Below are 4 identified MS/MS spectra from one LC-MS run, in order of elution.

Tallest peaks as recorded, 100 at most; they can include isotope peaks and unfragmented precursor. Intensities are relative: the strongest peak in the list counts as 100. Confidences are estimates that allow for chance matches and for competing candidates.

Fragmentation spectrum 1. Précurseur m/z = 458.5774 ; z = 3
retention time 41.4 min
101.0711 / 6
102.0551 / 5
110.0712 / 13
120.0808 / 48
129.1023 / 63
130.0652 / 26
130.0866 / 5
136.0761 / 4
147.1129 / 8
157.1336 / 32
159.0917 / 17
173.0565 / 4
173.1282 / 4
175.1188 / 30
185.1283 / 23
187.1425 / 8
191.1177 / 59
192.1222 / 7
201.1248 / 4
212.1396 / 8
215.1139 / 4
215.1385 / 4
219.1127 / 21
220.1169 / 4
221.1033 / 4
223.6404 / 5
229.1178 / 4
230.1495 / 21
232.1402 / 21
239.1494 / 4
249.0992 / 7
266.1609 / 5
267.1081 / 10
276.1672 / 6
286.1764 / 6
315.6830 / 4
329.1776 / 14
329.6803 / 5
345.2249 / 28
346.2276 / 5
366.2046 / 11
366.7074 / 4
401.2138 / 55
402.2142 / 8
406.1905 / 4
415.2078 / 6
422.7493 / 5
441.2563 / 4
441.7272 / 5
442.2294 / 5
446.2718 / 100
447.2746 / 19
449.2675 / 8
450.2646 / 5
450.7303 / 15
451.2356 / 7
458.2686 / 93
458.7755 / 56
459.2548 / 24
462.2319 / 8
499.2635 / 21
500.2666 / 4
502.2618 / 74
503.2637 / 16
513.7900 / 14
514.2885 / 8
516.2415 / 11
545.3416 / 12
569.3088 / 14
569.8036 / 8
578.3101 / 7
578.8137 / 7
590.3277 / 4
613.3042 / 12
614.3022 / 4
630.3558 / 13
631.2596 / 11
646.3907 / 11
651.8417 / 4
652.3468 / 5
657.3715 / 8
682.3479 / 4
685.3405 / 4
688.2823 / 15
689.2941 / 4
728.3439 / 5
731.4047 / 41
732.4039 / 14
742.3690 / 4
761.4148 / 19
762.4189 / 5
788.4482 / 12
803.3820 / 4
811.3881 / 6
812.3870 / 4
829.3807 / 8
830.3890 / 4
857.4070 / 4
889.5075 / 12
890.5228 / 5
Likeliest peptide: AFEHKDTVTIGR, firm
Mass error: +0.3 ppm
Bond coverage: 11 of 11
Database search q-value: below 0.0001
Order not fixed by the main ion series: none
Annotation: 175.12 is y1; 232.14 is y2; 345.22 is y3; 446.27 is y4; 223.64 is y4++; 545.34 is y5; 646.39 is y6; 761.41 is y7; 889.51 is y8; 513.79 is y9++; 578.31 is y10++; 651.84 is y11++; 219.11 is b2; 613.30 is b5; 728.34 is b6; 829.38 is b7; 215.11 is y2-NH3; 569.31 is y10-H2O++; 406.19 is b7-H2O++; 191.12 is a2; 102.06 is Imm-E; 110.07 is Imm-H; 120.08 is Imm-F; 192.12 is a2 iso1; 220.12 is b2 iso1; 346.23 is y3 iso1; 447.27 is y4 iso1; 514.29 is y9++ iso1; 578.81 is y10++ iso1; 614.30 is b5 iso1; 652.35 is y11++ iso1; 762.42 is y7 iso1; 830.39 is b7 iso1
Probable co-eluting peptide: VRENWGDDPER [z=3] - 401.21 is y3; 499.26 is b4; 516.24 is y4; 685.34 is b5

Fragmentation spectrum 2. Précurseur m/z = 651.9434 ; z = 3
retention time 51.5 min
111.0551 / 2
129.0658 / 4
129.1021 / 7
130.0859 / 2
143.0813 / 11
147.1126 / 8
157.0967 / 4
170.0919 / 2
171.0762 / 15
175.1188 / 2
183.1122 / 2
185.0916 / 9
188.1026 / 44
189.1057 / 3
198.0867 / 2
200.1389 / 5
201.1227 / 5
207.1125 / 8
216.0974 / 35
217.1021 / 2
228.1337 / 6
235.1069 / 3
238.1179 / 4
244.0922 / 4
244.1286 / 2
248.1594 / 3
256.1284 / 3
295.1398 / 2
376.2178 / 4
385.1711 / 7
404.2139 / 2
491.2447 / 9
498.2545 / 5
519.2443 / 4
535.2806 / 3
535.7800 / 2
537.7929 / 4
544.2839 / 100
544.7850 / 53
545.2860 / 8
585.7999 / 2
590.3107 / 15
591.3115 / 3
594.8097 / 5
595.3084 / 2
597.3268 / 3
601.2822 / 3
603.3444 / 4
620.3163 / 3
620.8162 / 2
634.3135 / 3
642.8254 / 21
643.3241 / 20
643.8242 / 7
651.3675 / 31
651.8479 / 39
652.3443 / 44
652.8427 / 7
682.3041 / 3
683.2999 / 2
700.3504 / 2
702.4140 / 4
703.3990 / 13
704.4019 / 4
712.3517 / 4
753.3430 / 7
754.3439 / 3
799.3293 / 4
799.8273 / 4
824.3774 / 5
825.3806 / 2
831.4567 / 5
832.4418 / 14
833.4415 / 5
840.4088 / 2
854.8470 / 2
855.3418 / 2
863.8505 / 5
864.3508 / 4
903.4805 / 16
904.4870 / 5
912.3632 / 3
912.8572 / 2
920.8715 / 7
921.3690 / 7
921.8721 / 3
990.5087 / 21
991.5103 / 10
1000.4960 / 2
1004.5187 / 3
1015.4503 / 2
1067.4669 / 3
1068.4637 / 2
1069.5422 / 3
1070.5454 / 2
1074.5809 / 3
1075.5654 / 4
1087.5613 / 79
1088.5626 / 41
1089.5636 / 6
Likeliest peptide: INESQDDHDFYAETNR, good
Mass error: -2.7 ppm
Bond coverage: 5 of 15
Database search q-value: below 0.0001
From protein: Beta-galactosidase (lacZ, Q1MBE6)
Order not fixed by the main ion series: S4-H8, D9-N15
Annotation: 175.12 is y1; 1015.45 is y8; 799.33 is y13++; 863.85 is y14++; 920.87 is y15++; 228.13 is b2; 854.85 is y14-H2O++; 912.36 is y15-NH3++; 200.14 is a2; 799.83 is y13++ iso1; 855.34 is y14-H2O++ iso1; 864.35 is y14++ iso1; 912.86 is y15-NH3++ iso1; 921.37 is y15++ iso1; 921.87 is y15++ iso2
Probable co-eluting peptide: NTPSAEIVDQTK [z=2] - 147.11 is y1; 216.10 is b2; 248.16 is y2; 376.22 is y3; 491.24 is y4; 590.31 is y5; 703.40 is y6; 832.44 is y7; 903.48 is y8; 990.51 is y9; 1087.56 is y10

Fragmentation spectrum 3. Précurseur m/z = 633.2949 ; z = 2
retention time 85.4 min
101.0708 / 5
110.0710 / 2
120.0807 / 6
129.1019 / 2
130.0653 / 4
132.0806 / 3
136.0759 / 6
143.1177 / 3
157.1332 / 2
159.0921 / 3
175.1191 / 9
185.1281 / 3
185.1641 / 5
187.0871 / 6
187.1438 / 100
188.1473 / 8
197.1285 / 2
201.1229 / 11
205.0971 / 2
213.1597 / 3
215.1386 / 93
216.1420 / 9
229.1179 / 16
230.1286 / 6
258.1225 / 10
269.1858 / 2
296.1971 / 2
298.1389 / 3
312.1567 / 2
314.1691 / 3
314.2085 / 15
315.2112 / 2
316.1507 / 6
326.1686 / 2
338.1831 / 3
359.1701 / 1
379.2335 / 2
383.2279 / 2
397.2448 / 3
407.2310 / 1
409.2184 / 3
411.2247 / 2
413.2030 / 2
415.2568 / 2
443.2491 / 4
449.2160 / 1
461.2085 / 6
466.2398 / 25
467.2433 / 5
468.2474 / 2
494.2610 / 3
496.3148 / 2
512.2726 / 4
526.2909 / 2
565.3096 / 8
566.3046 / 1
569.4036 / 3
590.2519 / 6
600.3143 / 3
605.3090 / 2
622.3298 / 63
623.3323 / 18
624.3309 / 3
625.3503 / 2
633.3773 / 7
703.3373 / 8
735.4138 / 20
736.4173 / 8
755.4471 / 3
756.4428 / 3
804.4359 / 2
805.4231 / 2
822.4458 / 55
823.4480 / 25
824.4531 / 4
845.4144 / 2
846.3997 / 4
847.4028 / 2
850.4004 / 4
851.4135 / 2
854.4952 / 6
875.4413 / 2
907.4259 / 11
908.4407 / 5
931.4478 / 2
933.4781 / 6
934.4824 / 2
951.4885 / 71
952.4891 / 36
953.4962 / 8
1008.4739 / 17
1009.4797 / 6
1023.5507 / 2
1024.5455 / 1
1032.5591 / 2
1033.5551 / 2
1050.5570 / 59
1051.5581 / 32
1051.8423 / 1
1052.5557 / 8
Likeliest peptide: AWTGFLEGNDR, good
Mass error: -6.6 ppm
Bond coverage: 7 of 10
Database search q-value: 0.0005
Order not fixed by the main ion series: A1-W2, G8-D10
Annotation: 175.12 is y1; 461.21 is y4; 590.25 is y5; 703.34 is y6; 850.40 is y7; 907.43 is y8; 1008.47 is y9; 258.12 is b2; 359.17 is b3; 230.13 is a2; 120.08 is Imm-F; 159.09 is Imm-W; 1009.48 is y9 iso1
Probable co-eluting peptide: TLVESLGVGAYR [z=2] - 215.14 is b2; 314.21 is b3; 338.18 is y2; 409.22 is y3; 443.25 is b4; 466.24 is y4; 565.31 is y5; 622.33 is y6; 735.41 is y7; 822.45 is y8; 951.49 is y9; 1050.56 is y10

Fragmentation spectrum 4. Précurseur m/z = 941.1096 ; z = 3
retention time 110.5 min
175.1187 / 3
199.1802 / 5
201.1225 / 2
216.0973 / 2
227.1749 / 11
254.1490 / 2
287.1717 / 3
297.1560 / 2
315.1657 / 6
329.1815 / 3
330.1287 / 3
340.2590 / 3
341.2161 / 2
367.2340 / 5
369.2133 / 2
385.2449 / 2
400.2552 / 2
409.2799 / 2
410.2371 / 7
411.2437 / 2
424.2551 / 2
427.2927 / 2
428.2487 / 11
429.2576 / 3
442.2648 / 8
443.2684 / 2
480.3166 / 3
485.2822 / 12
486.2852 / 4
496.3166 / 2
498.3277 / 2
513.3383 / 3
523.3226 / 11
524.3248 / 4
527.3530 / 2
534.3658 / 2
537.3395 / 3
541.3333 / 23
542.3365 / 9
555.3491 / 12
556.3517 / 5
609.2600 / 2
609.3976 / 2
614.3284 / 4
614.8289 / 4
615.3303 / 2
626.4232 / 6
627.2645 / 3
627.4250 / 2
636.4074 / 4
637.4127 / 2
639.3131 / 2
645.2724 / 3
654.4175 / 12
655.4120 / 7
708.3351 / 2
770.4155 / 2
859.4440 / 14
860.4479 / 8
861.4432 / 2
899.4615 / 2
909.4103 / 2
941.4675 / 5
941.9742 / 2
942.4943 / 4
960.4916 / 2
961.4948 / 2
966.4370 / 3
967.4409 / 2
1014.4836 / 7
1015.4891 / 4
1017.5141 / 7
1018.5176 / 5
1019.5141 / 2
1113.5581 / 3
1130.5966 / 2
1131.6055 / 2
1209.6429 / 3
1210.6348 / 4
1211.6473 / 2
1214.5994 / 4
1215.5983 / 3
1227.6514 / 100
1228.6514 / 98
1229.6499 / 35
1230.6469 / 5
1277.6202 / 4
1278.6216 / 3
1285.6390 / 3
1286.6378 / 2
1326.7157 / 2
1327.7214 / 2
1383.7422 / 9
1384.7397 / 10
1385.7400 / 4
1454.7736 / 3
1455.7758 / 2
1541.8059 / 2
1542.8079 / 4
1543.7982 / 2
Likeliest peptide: EAEVSEPNDPNAVALATVDEDGLPNVR, good
Mass error: -12.2 ppm
Bond coverage: 10 of 26
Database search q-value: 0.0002
From protein: Pyridoxine/pyridoxamine 5'-phosphate oxidase (pdxH, Q1MKJ4)
Order not fixed by the main ion series: E1-E3, V4-E6, P7-L15, D21-L23, P24-V26
Annotation: 175.12 is y1; 485.28 is y4; 770.42 is y7; 899.46 is y8; 1014.48 is y9; 1113.56 is y10; 1214.60 is y11; 1285.64 is y12; 330.13 is b3; 645.27 is b6; 627.26 is b6-H2O; 486.29 is y4 iso1; 1015.49 is y9 iso1; 1215.60 is y11 iso1; 1286.64 is y12 iso1
Probable co-eluting peptide: IIISAGVPLGTPGATNMIR [z=2] - 227.17 is b2; 340.26 is b3; 427.29 is b4; 498.33 is b5; 555.35 is b6; 654.42 is b7; 859.44 is y8; 960.49 is y9; 1017.51 is y10; 1130.60 is y11; 1227.65 is y12; 1326.72 is y13; 1383.74 is y14; 1454.77 is y15; 1541.81 is y16

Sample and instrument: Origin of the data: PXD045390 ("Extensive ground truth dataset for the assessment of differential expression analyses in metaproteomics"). Proteolytic enzyme: trypsin. Tandem mass spectra were obtained on Orbitrap Exploris 480 by means of HCD fragmentation.